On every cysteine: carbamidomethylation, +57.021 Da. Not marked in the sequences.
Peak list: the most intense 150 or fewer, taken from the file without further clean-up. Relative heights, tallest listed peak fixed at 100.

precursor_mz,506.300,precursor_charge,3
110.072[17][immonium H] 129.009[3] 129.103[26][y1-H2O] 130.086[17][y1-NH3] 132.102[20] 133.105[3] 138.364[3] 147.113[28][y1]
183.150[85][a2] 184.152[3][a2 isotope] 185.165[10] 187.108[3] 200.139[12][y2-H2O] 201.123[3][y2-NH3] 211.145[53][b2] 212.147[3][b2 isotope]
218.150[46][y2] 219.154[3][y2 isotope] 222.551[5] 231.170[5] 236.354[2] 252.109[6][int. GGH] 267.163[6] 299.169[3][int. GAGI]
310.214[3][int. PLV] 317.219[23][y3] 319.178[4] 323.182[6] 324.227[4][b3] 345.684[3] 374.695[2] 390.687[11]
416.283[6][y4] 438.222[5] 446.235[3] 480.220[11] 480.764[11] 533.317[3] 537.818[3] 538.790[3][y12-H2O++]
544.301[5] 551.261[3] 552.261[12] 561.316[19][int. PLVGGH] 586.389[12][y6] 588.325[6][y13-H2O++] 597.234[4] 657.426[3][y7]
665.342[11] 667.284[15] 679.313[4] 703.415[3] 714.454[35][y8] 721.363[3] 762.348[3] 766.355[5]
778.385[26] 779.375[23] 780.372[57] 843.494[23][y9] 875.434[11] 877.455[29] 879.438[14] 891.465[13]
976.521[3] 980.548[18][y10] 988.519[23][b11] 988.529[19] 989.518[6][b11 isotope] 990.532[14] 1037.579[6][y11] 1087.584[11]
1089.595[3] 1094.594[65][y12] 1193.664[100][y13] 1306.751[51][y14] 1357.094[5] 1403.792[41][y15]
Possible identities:
1. LPLVGGHEGAGIVVAK - 99%
Mods: none; Theoretical neutral mass: 1515.8773 Da; Share of listed intensity explained: 64%; Bonds covered: 15 of 15; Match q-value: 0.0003; Protein: alcohol dehydrogenase (SMACR_02442, A0A8S8ZTK0); Protein's organism: Sordaria macrospora; Residues the ladder does not order: none

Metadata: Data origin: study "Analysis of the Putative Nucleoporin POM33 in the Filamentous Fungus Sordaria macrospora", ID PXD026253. Sampled organism(s): Sordaria macrospora. The study asks which proteins interact with the putative nucleoporin POM33 in Sordaria macrospora, and whether it anchors the STRIPAK complex. TagRFP-T pulldowns from a POM33-TagRFP-T complemented deletion strain were compared with a free TagRFP-T control strain, with three biological replicates in two independent experiments, followed by label-free quantification. Recorded for this sample: material: mycelium; medium: biomalt maize medium (BMM), liquid; time: 3 days growth; extract: anti-TagRFP-T pulldown, in-gel tryptic digest. The enzyme used for digestion was trypsin. Measured on Q Exactive HF. Charge deconvolution was applied to those fragments whose charge was readable.